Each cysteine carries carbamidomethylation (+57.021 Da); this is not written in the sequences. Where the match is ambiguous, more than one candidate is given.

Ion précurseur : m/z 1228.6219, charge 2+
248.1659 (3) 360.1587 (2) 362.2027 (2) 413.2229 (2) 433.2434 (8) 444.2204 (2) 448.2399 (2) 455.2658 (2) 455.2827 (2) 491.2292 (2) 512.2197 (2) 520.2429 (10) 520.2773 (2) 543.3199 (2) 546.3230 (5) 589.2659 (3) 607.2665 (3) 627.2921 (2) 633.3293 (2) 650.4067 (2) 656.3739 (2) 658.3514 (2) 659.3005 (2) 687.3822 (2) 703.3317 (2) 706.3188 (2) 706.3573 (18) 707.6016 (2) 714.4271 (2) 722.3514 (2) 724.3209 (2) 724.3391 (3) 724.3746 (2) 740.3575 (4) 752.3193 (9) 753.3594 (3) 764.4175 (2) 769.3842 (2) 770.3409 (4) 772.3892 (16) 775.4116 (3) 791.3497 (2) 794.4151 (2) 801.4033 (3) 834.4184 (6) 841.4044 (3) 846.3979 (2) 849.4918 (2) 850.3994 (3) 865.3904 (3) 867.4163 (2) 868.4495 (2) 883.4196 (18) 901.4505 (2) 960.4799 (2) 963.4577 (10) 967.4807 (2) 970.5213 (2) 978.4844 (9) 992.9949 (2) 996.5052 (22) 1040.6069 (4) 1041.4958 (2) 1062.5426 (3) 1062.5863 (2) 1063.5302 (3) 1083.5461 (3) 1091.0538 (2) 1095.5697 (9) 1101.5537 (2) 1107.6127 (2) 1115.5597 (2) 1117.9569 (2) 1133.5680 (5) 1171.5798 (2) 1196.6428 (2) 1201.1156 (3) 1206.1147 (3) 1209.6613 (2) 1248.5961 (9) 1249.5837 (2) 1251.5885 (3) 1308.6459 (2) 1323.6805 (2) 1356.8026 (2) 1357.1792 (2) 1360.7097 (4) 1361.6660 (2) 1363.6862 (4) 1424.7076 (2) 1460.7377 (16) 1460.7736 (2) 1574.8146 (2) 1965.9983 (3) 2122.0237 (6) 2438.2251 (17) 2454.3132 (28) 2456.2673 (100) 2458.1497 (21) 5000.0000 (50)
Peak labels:
m/z 362.2027: y3
m/z 433.2434: y4
m/z 546.3230: y5
m/z 706.3573: y6
m/z 834.4184: y7
m/z 963.4577: y8
m/z 1062.5426: y9
m/z 1133.5680: y10
m/z 1248.5961: y11
m/z 1361.6660: y12
m/z 1460.7377: y13
m/z 1171.5798: y20^2+
m/z 520.2429: b4
m/z 607.2665: b5
m/z 770.3409: b6
m/z 883.4196: b7
m/z 996.5052: b8
m/z 1095.5697: b9
m/z 1323.6805: b11
m/z 1115.5597: y10-18
m/z 722.3514: y13-17^2+
m/z 960.4799: y17-17^2+
m/z 589.2659: b5-18
m/z 752.3193: b6-18
m/z 978.4844: b8-18
Top candidate: NIYESYLIVLDAVEQCLANTK (prob. 0.99)
Modifications: only the fixed ones
Molecular formula: C109H174N26O36S
Calculated mass: 2455.2305 Da
Mass error: -0.5 ppm
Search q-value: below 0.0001
Precursor neutral mass: 2455.229 Da
Order not fixed by the main ion series: I2-E4, N19-K21

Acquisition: Sample origin: Adineta vaga. The sample was digested using trypsin. Acquisition instrument: timsTOF Pro.